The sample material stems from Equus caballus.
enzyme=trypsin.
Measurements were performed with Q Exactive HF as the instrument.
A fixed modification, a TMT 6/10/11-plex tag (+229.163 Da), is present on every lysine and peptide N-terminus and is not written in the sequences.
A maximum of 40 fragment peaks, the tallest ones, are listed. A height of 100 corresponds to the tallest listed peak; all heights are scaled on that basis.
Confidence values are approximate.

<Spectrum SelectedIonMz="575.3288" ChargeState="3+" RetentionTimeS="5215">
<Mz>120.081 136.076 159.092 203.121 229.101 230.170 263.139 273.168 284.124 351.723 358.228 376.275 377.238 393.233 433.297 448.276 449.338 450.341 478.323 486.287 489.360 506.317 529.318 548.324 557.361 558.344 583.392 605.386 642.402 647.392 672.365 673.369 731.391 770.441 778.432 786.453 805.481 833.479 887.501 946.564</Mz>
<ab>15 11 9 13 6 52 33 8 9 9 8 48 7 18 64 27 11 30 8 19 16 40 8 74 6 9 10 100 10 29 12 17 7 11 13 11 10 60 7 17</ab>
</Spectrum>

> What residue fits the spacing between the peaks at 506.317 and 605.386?
gap=99.069; residue=valine (V); residue mass=99.068

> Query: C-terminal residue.
It is lysine (K).

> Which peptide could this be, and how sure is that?
YIVPMLMVDGK (prob. 99%)

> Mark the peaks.
376.275: y(1)
433.297: y(2)
548.324: y(3)
647.392: y(4)
778.432: y(5)
393.233: b(1)
506.317: b(2)
605.386: b(3)
833.479: b(5)
946.564: b(6)
478.323: a(2)
805.481: a(5)
229.101: PM internal
136.076: imm(Y)
230.170: cleaved tag

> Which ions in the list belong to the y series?
y1, y2, y3, y4 and y5.

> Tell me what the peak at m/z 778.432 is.
m/z: 778.432 | Ion: y(5) | Description: the last 5 residues (MVDGK), charge 1+

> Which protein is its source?
Aldo-keto reductase family 1 member A1 (AKR1A1, K9K2L1), residues 297 to 307.

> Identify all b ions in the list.
b1, b2, b3, b5 and b6.